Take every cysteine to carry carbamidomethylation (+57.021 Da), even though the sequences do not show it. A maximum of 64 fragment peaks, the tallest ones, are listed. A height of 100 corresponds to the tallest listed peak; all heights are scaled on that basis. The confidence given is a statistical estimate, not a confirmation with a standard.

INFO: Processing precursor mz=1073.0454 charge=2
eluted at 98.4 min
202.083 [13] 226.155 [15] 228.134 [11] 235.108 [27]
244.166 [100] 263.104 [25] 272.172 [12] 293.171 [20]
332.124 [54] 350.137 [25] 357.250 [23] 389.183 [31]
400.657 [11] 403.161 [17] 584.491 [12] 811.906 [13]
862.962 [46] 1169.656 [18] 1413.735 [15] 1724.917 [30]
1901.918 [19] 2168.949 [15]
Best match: DFSAPTLEDHFNK(+72.02)TILPK - doubtful
Measured neutral mass: 2144.076 Da
Peak assignments:
  244.166 y2 +PK
  357.250 y3 +L
  1169.656 y9
  1413.735 y11 +ED
  1724.917 y14 +PTL
  862.962 y14++
  263.104 b2 +DF
  350.137 b3 +S
  1901.918 b16
  226.155 y2-H2O
  332.124 b3-H2O
  403.161 b4-H2O
  235.108 a2

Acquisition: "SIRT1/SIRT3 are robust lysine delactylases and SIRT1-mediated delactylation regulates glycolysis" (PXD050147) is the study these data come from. Source organism: Homo sapiens. Recorded for this sample: strain: HepG2; material: cells; health: hepatoblastoma; genotype: SIRT1 knockout; extract: lysine lactylation peptide enrichment (pan anti-Kla). Enzyme used for proteolysis: trypsin. The measurements used Q Exactive HF as the mass spectrometer and HCD for fragmentation.